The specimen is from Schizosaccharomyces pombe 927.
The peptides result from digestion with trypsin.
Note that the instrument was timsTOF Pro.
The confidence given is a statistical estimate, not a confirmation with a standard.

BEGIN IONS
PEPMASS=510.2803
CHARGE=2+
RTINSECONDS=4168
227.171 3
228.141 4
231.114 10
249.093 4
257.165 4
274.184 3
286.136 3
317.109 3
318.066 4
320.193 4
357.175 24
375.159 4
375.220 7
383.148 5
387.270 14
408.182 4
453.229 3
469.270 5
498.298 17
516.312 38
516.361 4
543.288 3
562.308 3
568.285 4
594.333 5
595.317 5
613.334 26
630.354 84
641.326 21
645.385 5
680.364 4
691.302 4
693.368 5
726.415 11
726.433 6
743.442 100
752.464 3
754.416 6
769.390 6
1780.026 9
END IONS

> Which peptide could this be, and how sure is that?
EFLNELVR
Estimated confidence: near certain

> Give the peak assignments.
274.18 = y(2), 387.27 = y(3), 516.31 = y(4), 630.35 = y(5), 743.44 = y(6), 498.30 = y(4)-H2O, 613.33 = y(5)-NH3, 726.42 = y(6)-NH3, 357.18 = int. LNE

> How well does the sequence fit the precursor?
+1.3 ppm, based on a calculated m/z of 510.2796.

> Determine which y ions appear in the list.
y2, y3, y4, y5 and y6.